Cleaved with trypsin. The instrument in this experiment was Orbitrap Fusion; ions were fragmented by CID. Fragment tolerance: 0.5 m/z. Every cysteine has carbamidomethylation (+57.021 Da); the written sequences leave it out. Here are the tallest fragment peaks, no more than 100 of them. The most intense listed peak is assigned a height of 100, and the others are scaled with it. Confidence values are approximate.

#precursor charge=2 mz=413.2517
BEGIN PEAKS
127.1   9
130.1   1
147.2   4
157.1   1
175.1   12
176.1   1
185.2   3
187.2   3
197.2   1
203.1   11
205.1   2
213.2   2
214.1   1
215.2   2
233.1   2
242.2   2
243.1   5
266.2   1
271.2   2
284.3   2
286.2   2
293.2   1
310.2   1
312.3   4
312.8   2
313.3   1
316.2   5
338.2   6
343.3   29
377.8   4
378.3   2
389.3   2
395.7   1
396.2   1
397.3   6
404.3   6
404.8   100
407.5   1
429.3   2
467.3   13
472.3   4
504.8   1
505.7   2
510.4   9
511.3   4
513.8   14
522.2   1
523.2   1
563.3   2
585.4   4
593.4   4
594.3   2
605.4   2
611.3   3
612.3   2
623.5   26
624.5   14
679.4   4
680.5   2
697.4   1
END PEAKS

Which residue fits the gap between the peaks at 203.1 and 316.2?
Observed 113.1, residue mass 113.1, matched to leucine or isoleucine (L/I).

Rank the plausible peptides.
AMLLLHK
Posterior probability: 0.99

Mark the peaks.
y5 at 623.5, y5 M+1 at 624.5, a2 at 175.1, b2 at 203.1, y4 at 510.4, parent-H2O++ at 404.3, y3 at 397.3, b3 at 316.2, y4 M+1 at 511.3, b6 at 679.4, y5++ at 312.3, y1 at 147.2, y6++ at 377.8, b2-H2O at 185.2, y2 at 284.3

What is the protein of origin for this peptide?
Translocon-associated protein subunit beta (AB1Y20_020330, A0AB34JX24), residues 33 to 39.

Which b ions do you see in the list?
b2, b3 and b6.